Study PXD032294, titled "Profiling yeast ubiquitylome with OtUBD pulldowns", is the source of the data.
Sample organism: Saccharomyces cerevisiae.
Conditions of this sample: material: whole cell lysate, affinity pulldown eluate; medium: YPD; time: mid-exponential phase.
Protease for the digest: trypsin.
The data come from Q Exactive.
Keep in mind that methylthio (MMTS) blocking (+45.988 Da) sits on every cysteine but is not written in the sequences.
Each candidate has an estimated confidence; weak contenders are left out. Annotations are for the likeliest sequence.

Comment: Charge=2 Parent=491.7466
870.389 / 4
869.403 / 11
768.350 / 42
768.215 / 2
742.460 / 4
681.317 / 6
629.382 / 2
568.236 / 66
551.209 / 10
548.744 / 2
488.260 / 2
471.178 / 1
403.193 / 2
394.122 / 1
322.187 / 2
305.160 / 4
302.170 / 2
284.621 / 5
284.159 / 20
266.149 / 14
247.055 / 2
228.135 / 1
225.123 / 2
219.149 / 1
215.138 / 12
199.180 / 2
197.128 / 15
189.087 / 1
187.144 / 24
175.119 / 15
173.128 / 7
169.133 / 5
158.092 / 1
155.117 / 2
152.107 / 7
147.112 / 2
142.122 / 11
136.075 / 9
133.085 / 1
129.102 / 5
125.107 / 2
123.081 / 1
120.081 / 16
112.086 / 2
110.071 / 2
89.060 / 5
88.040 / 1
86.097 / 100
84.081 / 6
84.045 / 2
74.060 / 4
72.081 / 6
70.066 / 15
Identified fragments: 175.119 [y1 +R], 322.187 [y2 +F], 471.178 [y3 +C], 568.236 [y4 +P], 284.621 [y4^2], 681.317 [y5 +I], 768.350 [y6 +S], 869.403 [y7 +T], 215.138 [b2 +LT], 302.170 [b3 +S], 158.092 [y1-NH3], 305.160 [y2-NH3], 551.209 [y4-NH3], 197.128 [b2-H2O], 284.159 [b3-H2O], 187.144 [a2], 189.087 [int(TS)], 247.055 [int(PC)], 394.122 [int(PCF)], 70.066 [P immonium], 74.060 [T immonium], 86.097 [L/I immonium], 112.086 [R-NH3 immonium], 120.081 [F immonium]
Ranked matches: {"LTSIPCFR": "99%"}
PTMs: only the fixed ones
Elemental formula: C43H71N11O11S2
Precursor error: +1.1 ppm
Intensity explained: 77%
Protein match: Cytochrome c oxidase assembly protein COX20, mitochondrial (COX20, Q04935)
Measured neutral mass: 981.479 Da